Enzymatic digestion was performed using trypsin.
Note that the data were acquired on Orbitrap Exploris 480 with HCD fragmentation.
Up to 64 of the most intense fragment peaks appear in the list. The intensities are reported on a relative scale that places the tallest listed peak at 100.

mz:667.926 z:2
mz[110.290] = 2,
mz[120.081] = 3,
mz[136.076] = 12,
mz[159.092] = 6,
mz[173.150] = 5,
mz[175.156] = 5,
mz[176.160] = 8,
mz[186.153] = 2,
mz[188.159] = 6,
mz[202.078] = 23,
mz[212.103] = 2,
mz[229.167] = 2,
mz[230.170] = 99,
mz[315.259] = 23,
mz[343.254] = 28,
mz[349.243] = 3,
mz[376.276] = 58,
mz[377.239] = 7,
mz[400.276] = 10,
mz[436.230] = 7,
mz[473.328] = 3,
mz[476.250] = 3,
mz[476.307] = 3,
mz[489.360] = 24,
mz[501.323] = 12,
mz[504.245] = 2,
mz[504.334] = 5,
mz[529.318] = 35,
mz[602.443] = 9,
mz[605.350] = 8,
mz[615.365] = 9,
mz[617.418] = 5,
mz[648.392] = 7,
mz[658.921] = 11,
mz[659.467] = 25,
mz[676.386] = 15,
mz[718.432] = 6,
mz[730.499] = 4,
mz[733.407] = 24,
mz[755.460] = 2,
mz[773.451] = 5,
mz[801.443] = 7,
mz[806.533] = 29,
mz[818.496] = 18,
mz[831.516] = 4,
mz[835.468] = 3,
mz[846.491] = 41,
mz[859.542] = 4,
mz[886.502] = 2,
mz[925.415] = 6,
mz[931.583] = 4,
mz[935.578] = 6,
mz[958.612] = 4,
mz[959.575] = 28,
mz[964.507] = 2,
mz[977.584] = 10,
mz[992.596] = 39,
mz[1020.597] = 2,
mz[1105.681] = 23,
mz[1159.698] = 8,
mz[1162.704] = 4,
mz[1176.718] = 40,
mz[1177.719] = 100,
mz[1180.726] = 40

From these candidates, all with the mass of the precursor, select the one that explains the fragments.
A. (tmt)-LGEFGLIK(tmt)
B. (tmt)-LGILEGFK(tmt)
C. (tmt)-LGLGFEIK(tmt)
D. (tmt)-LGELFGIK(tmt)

A
Matches (b and y ions) = 14 for A, 6 for B, 8 for C and 10 for D.

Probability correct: 99%
Fragment matches:
y1: 376.28
y2: 489.36
y3: 602.44
y4: 659.47
y5: 806.53
y6: 935.58
y7: 992.60
b1: 343.25
b2: 400.28
b3: 529.32
b4: 676.39
b5: 733.41
b6: 846.49
b7: 959.58
a1: 315.26
a3: 501.32
a4: 648.39
a6: 818.50
a7: 931.58
precursor-H2O++: 658.92
imm. F: 120.08
intact tag: 230.17